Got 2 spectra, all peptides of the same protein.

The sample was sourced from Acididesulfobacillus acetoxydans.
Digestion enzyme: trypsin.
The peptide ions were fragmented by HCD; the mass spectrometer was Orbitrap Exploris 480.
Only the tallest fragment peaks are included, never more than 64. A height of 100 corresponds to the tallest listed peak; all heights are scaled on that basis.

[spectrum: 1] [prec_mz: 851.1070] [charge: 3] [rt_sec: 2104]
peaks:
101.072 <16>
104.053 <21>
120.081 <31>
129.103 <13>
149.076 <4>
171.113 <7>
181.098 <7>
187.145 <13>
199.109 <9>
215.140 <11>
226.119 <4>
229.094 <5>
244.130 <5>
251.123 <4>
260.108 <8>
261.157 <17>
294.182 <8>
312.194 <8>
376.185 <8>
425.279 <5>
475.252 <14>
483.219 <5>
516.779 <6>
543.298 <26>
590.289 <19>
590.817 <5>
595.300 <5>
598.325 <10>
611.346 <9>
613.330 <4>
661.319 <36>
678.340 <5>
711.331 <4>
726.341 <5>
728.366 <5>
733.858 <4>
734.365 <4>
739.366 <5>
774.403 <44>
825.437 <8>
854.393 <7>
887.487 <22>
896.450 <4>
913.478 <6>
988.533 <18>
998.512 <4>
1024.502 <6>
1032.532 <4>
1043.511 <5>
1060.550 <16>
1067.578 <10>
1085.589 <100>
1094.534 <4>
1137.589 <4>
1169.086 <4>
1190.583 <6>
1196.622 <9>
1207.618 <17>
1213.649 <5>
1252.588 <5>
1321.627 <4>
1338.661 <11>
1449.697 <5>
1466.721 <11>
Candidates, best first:
1. LTNNGLDKGFFMQPTILADVDNK - 0.99
Matched peaks: 261.157 [y2], 376.185 [y3], 475.252 [y4], 661.319 [y6], 774.403 [y7], 887.487 [y8], 988.533 [y9], 1085.589 [y10], 543.298 [y10++], 1213.649 [y11], 1169.086 [y21++], 215.140 [b2], 613.330 [b6], 728.366 [b7], 913.478 [b9], 1060.550 [b10], 1207.618 [b11], 1338.661 [b12], 1466.721 [b13], 733.858 [b13++], 129.103 [y1-H2O], 244.130 [y2-NH3], 1067.578 [y10-H2O], 1196.622 [y11-NH3], 598.325 [y11-H2O++], 483.219 [b5-NH3], 711.331 [b7-NH3], 896.450 [b9-NH3], 1190.583 [b11-NH3], 1321.627 [b12-NH3], 1449.697 [b13-NH3], 187.145 [a2], 171.113 [internal GL], 181.098 [internal PT-H2O], 199.109 [internal PT], 226.119 [internal QP], 229.094 [internal NN], 260.108 [internal MQ], 294.182 [internal PTI-H2O], 312.194 [internal PTI], 425.279 [internal PTIL], 611.346 [internal PTILAD], 101.072 [Q immonium], 104.053 [M immonium], 120.081 [F immonium], 734.365 [b13++ 13C]

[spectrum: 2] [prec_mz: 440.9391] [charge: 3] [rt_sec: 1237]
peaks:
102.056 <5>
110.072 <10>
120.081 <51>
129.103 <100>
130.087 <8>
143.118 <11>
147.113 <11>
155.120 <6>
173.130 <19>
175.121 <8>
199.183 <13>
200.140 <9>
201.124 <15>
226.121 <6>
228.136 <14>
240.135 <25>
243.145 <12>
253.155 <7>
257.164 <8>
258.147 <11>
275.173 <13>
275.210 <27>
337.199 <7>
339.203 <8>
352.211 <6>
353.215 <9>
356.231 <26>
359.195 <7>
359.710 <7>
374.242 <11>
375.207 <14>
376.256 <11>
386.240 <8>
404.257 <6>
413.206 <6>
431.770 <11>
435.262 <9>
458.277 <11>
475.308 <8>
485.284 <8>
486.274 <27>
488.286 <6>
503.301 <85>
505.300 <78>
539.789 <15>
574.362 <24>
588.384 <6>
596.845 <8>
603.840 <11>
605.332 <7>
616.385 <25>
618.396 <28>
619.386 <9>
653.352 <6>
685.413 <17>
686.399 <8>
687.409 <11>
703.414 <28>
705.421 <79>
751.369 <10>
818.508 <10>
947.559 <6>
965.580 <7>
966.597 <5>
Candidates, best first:
1. KNIFISLTEKK - 0.99
Matched peaks: 147.113 [y1], 275.210 [y2], 404.257 [y3], 505.300 [y4], 253.155 [y4++], 618.396 [y5], 705.421 [y6], 353.215 [y6++], 818.508 [y7], 965.580 [y8], 596.845 [y10++], 243.145 [b2], 356.231 [b3], 503.301 [b4], 616.385 [b5], 703.414 [b6], 352.211 [b6++], 129.103 [y1-H2O], 130.087 [y1-NH3], 386.240 [y3-H2O], 687.409 [y6-H2O], 947.559 [y8-H2O], 226.121 [b2-NH3], 339.203 [b3-NH3], 485.284 [b4-H2O], 486.274 [b4-NH3], 685.413 [b6-H2O], 686.399 [b6-NH3], 475.308 [a4], 435.262 [precursor-NH3+++], 173.130 [internal IS-CO], 200.140 [internal NI-CO], 201.124 [internal IS], 228.136 [internal NI], 240.135 [internal EK-H2O], 258.147 [internal EK], 359.195 [internal TEK], 375.207 [internal NIF], 488.286 [internal NIFI], 102.056 [E immonium], 120.081 [F immonium]

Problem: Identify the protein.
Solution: Aldehyde dehydrogenase B (DEACI_0771, A0A8S0WW96).

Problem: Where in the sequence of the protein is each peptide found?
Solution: LTNNGLDKGFFMQPTILADVDNK (358-380), KNIFISLTEKK (477-487).

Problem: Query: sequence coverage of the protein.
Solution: Sequence coverage: 34/491 residues, 7%.